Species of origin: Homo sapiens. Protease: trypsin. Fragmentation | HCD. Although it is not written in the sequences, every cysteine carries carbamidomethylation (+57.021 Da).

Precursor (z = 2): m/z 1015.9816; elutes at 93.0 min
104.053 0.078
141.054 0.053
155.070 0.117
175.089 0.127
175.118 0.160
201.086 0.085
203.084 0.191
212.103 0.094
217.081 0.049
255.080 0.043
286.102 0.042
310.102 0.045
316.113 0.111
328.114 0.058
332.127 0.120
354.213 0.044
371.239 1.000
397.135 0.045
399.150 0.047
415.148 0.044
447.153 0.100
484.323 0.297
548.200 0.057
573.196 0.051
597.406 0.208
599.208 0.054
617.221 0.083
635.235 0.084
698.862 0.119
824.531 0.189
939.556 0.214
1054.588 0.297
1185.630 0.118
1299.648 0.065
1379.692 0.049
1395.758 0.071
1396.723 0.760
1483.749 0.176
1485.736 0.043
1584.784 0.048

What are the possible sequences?
MAEDTSPNMN[+0.9840]DNILLPVR
Match probability: 0.99

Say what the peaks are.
{"y1": 175.118, "y3": 371.239, "y4": 484.323, "y5": 597.406, "y7": 824.531, "y8": 939.556, "y9": 1054.588, "y10": 1185.630, "y12": 1396.723, "y12(2+)": 698.862, "y13": 1483.749, "y14": 1584.784, "b2": 203.084, "b3": 332.127, "b4": 447.153, "b5": 548.200, "b6": 635.235, "y3-NH3": 354.213, "y12-NH3": 1379.692, "b6-H2O": 617.221, "a2": 175.089, "internal AE": 201.086, "internal PN": 212.103, "internal DT": 217.081, "internal AED": 316.113, "internal PNMN[+0.9840]D": 573.196, "immonium M": 104.053}

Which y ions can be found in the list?
y1, y3, y4, y5, y7, y8, y9, y10, y12, y13 and y14.

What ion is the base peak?
The m/z 371.239 peak is y3, meaning the last 3 residues (PVR), charge 1+.